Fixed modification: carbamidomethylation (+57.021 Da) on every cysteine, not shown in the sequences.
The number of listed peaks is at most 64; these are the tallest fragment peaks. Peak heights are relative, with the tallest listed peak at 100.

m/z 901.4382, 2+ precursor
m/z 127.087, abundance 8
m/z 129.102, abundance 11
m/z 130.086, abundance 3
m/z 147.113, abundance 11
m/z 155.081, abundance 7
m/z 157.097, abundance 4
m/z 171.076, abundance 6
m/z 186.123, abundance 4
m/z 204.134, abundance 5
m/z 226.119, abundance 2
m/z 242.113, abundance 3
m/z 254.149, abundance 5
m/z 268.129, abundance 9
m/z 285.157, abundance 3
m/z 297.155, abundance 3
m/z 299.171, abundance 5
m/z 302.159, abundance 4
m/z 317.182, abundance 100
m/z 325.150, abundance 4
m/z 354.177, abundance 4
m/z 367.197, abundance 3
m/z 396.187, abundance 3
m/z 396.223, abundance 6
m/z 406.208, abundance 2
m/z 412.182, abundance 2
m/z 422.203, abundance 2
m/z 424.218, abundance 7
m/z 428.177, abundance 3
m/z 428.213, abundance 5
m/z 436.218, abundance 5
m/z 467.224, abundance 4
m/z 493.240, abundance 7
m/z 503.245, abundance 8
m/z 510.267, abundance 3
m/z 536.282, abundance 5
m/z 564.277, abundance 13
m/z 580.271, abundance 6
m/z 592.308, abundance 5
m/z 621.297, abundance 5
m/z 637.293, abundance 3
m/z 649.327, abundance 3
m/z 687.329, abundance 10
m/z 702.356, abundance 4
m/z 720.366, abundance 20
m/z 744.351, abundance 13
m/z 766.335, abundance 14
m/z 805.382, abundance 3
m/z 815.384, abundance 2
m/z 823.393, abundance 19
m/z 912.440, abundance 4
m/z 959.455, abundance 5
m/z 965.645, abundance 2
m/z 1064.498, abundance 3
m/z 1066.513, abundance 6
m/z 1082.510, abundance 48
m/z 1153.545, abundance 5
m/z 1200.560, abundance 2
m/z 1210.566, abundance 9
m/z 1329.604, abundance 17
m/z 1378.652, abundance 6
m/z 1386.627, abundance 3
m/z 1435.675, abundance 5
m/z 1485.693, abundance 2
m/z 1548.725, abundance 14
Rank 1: VGPP(ox)GPAGAP(ox)GPAGP(ox)AGEP(ox)GK [75%]; none of these [25%]
Fragment assignments:
- 147.113: y1
- 204.134: y2
- 317.182: y3
- 503.245: y5
- 687.329: y7
- 744.351: y8
- 815.384: y9
- 912.440: y10
- 1082.510: y12
- 1153.545: y13
- 1210.566: y14
- 1378.652: y16
- 1435.675: y17
- 1548.725: y18
- 823.393: y19²⁺
- 157.097: b2
- 254.149: b3
- 367.197: b4
- 424.218: b5
- 592.308: b7
- 649.327: b8
- 720.366: b9
- 1485.693: b18
- 130.086: y1-NH3
- 186.123: y2-H2O
- 299.171: y3-H2O
- 428.213: y4-H2O
- 1064.498: y12-H2O
- 406.208: b5-H2O
- 702.356: b9-H2O
- 129.102: a2
- 396.223: a5
- 127.087: internal GP-CO
- 155.081: internal GP
- 171.076: internal P(ox)G
- 226.119: internal GPA
- 242.113: internal GAP(ox)
- 268.129: internal GPP(ox)
- 297.155: internal PAGA
- 325.150: internal GPP(ox)G
- 396.187: internal P(ox)GPAG
- 436.218: internal PP(ox)GPA
- 467.224: internal P(ox)GPAGA
- 493.240: internal PP(ox)GPAG

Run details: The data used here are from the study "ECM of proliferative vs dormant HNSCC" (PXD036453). The study's record names Homo sapiens and Mus musculus. Sample details: strain: HEp3; material: tumor xenograft; health: head and neck squamous cell carcinoma; tumor state: proliferative; extract: decellularized ECM-enriched insoluble fraction. Enzyme: trypsin. Acquisition was done on LTQ Orbitrap Velos.